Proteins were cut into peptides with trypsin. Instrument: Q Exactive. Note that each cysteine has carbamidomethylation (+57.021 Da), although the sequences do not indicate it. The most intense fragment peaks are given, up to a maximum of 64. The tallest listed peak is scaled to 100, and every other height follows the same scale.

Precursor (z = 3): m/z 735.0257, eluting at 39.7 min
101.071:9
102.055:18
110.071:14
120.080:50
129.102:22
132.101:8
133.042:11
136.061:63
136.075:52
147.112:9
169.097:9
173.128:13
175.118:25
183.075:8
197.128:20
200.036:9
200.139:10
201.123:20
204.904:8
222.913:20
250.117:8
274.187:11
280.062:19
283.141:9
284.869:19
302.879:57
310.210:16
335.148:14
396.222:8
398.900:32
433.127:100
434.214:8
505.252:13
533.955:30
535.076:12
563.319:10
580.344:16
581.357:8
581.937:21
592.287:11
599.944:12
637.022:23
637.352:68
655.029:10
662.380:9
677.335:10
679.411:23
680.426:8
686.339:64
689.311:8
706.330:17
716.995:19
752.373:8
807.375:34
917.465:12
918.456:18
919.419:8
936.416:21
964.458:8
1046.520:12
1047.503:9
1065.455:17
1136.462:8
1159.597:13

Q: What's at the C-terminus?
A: Arginine, i.e. R.

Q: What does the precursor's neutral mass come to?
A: (m/z − 1.00728) × 3 = 2202.055 Da.

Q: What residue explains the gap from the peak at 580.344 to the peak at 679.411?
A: The observed gap, 99.067, agrees with the residue mass of valine (V), 99.068.

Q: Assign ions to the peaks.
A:
y(1) 175.118
y(2) 335.148
y(3) 434.214
y(4) 505.252
y(5) 592.287
y(6) 706.330
y(7) 807.375
y(8) 936.416
y(9) 1065.455
b(2) 169.097
b(4) 396.222
b(6) 580.344
b(7) 679.411
b(6)-NH3 563.319
b(7)-NH3 662.380
immonium E 102.055
immonium C(cam) 133.042

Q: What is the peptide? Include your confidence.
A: PALNLAVLDCAEETNSAVCR (0.90)

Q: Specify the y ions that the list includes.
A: y1, y2, y3, y4, y5, y6, y7, y8 and y9.

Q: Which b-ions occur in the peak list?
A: b2, b4, b6 and b7.

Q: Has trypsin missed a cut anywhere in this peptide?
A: Count: 0.